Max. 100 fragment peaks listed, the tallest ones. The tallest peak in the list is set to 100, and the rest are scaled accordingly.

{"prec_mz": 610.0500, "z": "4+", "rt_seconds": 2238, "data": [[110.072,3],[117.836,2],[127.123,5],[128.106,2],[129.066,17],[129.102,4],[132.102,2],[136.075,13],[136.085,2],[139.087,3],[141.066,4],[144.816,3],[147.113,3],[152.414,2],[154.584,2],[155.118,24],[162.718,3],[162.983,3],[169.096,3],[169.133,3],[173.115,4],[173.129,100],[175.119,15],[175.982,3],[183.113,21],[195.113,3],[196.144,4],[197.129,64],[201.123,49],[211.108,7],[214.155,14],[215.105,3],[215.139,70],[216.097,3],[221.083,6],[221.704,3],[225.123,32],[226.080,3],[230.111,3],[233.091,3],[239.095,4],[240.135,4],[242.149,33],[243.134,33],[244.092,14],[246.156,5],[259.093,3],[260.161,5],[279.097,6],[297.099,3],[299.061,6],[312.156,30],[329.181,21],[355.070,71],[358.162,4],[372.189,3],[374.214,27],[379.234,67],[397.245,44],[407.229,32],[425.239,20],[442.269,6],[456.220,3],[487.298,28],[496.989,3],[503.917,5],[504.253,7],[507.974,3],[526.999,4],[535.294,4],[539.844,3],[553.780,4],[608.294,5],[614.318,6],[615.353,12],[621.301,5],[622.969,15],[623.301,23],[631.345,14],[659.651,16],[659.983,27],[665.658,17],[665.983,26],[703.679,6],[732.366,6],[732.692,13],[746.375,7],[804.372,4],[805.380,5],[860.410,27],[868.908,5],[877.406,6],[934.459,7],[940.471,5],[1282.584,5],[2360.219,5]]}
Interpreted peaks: y1 132.102, y2 260.161, y5 631.345, y6 746.375, y7 860.410, y12+++ 503.917, y14++ 877.406, y15+++ 622.969, y16+++ 665.658, y18+++ 732.366, b2 243.134, y2-H2O 242.149, y3-NH3 358.162, y5-NH3 614.318, y13-NH3++ 804.372, y14-NH3++ 868.908, b2-H2O 225.123, b3-H2O 312.156, b4-H2O 425.239, a2 215.139, internal SIQ 329.181, internal DQK 372.189, internal LSIQ 442.269, immonium H 110.072, y12+++ isotope 504.253, y15+++ isotope 623.301
Candidates: {"ELSIQIEDERQHVNDQKDQL": "90%"}
Modified residues: none; Error: -7.0 ppm; Explained intensity: 31%; Bonds covered: 10 of 19; Species: Homo sapiens; Precursor neutral mass: 2436.171 Da; Order not shown by the fragments: E1-L2, S3-I4, E7-D8, E9-V13, Q16-D18

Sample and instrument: The sample was prepared from Homo sapiens. Dissociation method: HCD.